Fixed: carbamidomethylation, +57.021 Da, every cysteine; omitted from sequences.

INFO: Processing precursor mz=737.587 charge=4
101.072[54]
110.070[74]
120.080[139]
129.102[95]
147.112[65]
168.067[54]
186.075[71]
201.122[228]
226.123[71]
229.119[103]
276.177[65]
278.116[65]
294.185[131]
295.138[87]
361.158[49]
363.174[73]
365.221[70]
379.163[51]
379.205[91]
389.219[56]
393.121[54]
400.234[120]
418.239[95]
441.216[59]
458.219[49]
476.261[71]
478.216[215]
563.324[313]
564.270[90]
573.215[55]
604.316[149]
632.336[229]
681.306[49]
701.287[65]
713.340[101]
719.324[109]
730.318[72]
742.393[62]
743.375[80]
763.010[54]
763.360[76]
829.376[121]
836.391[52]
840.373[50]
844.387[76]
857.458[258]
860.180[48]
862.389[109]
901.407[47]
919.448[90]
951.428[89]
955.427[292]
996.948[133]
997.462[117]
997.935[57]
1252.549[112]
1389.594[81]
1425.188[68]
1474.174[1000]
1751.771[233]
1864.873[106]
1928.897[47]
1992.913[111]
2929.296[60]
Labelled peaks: 147.112 is y1, 294.185 is y2, 365.221 is y3, 563.324 is y5, 730.318 is y6, 955.427 is y8, 478.216 is y8^2, 229.119 is b2, 836.391 is b7, 951.428 is b8, 1252.549 is b10, 1389.594 is b11, 1751.771 is b14, 1864.873 is b15, 1992.913 is b16, 996.948 is b16^2, 129.102 is y1-18, 632.336 is y6-98, 840.373 is y7-18, 857.458 is y8-98, 201.122 is a2, 1474.174 is parent^2, 393.121 is int PQS[+79.9663], 476.261 is int PQHL, 101.072 is immonium Q, 110.070 is immonium H, 120.080 is immonium F
Possible identities: {"DLAM[+15.9949]NKFDWDHPQHLQPQS[+79.9663]PTAFK": 0.99}
Mods: oxidation on M4 and phosphorylation on S19
Chemical formula: C129H188N35O41PS
Backbone bonds with an ion: 13 of 23
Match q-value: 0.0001
Measured neutral mass: 2946.319 Da
Order taken from the database: D1-L2, A3-F7, W9-D10, P12-H14, P17-Q18, P20-T21

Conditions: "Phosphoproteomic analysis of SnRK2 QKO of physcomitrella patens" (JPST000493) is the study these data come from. Experimental condition: organism: Physcomitrella patens. The digestion used trypsin. The instrument in this experiment was TripleTOF 5600.